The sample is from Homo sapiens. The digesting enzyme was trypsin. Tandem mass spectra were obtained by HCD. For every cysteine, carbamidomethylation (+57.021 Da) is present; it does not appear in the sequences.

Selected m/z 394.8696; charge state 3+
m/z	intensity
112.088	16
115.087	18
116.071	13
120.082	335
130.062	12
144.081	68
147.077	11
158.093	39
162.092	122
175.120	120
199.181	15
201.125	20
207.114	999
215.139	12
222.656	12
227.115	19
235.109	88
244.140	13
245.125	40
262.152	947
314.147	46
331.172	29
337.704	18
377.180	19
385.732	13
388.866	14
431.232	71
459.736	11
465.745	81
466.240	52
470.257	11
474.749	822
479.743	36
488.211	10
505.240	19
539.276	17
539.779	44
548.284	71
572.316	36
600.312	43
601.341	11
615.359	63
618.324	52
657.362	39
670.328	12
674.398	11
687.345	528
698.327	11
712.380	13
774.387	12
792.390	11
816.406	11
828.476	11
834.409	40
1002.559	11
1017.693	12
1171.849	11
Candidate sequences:
1. SFSSRLQDSR (prob. 0.99)
Elemental formula: C48H79N17O18
Theoretical neutral mass: 1181.5789 Da
Cleavages seen: 8 of 9
Protein: BLOC-1-related complex subunit 6 (BORCS6, Q96GS4)
Precursor neutral mass: 1181.587 Da
Order not shown by the fragments: S4-R5
Peak identities:
- 207.114: a_2
- 262.152: y_2
- 474.749: y_8 2+
- 120.082: imm(F)
- 175.120: y_1
- 235.109: b_2
- 465.745: y_8-H2O 2+
- 548.284: y_9 2+
- 431.232: y_7 2+
- 618.324: y_5
- 466.240: y_8-NH3 2+
- 600.312: y_5-H2O
- 245.125: y_2-NH3
- 158.093: y_1-NH3
- 331.172: b_6-NH3 2+
- 377.180: y_3
- 505.240: y_4
- 539.276: y_9-H2O 2+
- 112.088: imm(R-NH3)
- 388.866: precursor-H2O 3+
- 244.140: y_2-H2O
- 488.211: y_4-NH3